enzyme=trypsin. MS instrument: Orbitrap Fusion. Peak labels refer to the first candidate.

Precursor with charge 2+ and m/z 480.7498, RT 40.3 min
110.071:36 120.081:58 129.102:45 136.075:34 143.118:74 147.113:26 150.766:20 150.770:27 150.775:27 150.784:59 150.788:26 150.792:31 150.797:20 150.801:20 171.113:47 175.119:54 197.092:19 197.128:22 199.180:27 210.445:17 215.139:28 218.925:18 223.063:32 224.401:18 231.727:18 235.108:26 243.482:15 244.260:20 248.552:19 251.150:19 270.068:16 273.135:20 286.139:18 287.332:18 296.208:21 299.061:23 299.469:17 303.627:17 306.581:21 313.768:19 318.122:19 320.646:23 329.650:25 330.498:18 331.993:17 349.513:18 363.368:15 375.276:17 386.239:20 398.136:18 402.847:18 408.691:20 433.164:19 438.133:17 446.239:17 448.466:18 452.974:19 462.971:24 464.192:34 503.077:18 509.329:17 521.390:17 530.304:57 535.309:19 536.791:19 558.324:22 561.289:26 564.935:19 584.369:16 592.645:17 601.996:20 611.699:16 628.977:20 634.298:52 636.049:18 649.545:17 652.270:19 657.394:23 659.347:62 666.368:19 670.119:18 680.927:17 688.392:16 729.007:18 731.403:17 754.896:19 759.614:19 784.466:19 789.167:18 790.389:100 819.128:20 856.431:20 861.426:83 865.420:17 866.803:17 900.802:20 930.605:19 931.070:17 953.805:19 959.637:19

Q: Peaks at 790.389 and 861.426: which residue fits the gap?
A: The gap is 71.037, which matches alanine (A), residue mass 71.037.

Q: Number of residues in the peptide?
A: It contains 8 residues.

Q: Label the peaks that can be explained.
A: 175.119 = y1 +R, 530.304 = y4 +NLQ, 659.347 = y5 +E, 790.389 = y6 +M, 861.426 = y7 +A, 171.113 = b2 +VA, 143.118 = a2

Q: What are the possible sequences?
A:
  VAMENLQR, 98%

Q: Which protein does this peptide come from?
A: Ribosome-binding factor A (CHLRE_02g145000v5, A0A2K3E3V8), residues 137 to 144.